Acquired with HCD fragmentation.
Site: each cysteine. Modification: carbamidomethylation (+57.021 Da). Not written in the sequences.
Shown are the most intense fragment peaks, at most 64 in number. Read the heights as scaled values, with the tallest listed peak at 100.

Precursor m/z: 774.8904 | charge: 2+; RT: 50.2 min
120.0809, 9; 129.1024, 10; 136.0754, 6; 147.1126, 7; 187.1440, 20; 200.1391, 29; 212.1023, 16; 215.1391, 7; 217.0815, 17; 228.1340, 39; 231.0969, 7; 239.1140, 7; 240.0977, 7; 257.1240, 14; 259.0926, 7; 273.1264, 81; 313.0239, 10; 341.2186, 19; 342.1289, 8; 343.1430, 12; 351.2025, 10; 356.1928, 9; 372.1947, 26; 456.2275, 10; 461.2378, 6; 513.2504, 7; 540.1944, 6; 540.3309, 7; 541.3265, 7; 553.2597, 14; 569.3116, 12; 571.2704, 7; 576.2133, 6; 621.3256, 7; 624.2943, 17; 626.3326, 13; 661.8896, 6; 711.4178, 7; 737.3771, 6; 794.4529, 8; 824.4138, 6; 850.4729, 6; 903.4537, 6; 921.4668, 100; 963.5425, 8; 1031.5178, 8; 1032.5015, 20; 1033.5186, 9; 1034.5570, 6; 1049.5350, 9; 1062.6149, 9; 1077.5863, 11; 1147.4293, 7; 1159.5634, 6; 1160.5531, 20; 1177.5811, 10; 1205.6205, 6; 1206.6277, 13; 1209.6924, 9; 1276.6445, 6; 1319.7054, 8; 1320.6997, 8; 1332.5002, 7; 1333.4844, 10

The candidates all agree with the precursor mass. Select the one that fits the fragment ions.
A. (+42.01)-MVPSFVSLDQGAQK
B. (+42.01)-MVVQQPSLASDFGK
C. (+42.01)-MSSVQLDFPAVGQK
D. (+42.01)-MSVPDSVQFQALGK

B
Counting the matched b and y ions gives 4 for A, 13 for B, 1 for C and 1 for D.

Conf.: very high, 99%
Interpreted peaks: 921.4668 y9 | 273.1264 b2 | 228.1340 internal VQ | 200.1391 internal VQ-CO | 372.1947 b3 | 1032.5015 y10-NH3 | 1160.5531 y11-NH3 | 624.2943 y6 | 553.2597 y5 | 257.1240 internal QQ | 129.1024 y1-H2O | 1177.5811 y11 | 351.2025 y3 | 356.1928 internal VQQ | 1049.5350 y10 | 120.0809 imm(F) | 1031.5178 y10-H2O | 147.1126 y1 | 571.2704 internal PSLASD | 1276.6445 y12 | 1159.5634 y11-H2O | 824.4138 y8 | 903.4537 y9-H2O | 461.2378 y9^2 | 737.3771 y7